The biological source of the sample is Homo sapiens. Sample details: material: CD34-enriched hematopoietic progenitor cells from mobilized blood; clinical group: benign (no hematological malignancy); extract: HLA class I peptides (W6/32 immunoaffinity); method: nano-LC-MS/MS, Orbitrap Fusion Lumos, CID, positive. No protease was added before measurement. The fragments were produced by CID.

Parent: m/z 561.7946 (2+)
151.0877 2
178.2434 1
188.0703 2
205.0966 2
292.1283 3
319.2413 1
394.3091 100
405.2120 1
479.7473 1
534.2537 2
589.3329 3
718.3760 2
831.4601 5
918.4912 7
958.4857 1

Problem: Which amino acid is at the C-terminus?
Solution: W = tryptophan.

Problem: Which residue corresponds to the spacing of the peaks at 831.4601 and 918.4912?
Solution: A difference of 87.0311 is observed; it matches serine (S), residue mass 87.0320.

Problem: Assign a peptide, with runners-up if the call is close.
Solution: KAFELELSW, 0.99

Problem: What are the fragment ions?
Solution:
- 205.0966: y1
- 292.1283: y2
- 405.2120: y3
- 534.2537: y4
- 589.3329: b5
- 718.3760: b6
- 831.4601: b7
- 918.4912: b8

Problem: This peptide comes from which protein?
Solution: Proteasome subunit alpha type-3 (PSMA3, P25788), residues 208 to 216.

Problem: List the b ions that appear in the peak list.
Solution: b5, b6, b7 and b8.

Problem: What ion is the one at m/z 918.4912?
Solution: m/z 918.4912 represents b8, namely the first 8 residues (KAFELELS), charge 1+.

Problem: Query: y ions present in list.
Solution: y1, y2, y3 and y4.